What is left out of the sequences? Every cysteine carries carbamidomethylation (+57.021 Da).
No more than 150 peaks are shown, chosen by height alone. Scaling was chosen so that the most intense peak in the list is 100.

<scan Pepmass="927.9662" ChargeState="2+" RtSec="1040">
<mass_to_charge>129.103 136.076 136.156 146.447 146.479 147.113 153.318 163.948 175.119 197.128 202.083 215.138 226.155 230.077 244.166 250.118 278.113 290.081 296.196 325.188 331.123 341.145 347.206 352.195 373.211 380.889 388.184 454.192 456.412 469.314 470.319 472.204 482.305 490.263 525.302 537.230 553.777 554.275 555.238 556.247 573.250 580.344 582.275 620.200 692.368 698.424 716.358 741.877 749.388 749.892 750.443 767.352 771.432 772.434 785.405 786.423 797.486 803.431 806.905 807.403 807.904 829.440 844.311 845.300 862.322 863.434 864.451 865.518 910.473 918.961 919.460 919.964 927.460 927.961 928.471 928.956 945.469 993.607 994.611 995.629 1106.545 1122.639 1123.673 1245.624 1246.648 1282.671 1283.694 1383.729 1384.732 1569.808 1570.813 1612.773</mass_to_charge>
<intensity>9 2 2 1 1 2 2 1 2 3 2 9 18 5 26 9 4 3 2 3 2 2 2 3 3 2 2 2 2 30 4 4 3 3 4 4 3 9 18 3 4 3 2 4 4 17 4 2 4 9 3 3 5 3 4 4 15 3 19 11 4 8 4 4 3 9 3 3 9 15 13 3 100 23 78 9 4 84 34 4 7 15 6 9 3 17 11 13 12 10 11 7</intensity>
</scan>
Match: ELN(deam)NTCEPVVTQPKPK
Posterior probability: 65%
Other contenders: ELNN(deam)TCEPVVTQPKPK [35%]
The site of the modification is ambiguous.
Taxon: Homo sapiens
Peaks accounted for (top candidate): y1-H2O 129.103, y1 147.113, internal PV 197.128, internal N(deam)N-CO 202.083, a2 215.138, y2-H2O 226.155, internal N(deam)N 230.077, y2 244.166, internal CE 290.081, internal PVV 296.196, internal N(deam)NT 331.123, b4-H2O 454.192, y4 469.314, y4 iso1 470.319, b4 472.204, internal PVVTQ 525.302, b5-H2O 555.238, b5 573.250, y5-NH3 580.344, y12²⁺ 692.368, y6 698.424, y13²⁺ 749.388, y7 797.486, y14²⁺ 806.905, y14²⁺ iso1 807.403, y14²⁺ iso2 807.904, b7-H2O 844.311, b7-NH3 845.300, b7 862.322, y15²⁺ 863.434, p-H2O²⁺ 918.961, p-H2O²⁺ iso1 919.460, p-H2O²⁺ iso2 919.964, p²⁺ 927.961, y9 993.607, y9 iso1 994.611, y10 1122.639, y11 1282.671, y12 1383.729, y12 iso1 1384.732

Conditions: Sample source (organism): Homo sapiens. Sample details: run type: fraction series; strain: MHCC97H; material: cells; health: hepatocellular carcinoma; method: Q Exactive, data-dependent LC-MS/MS; fraction: fraction 19. Tandem mass spectra were obtained by HCD.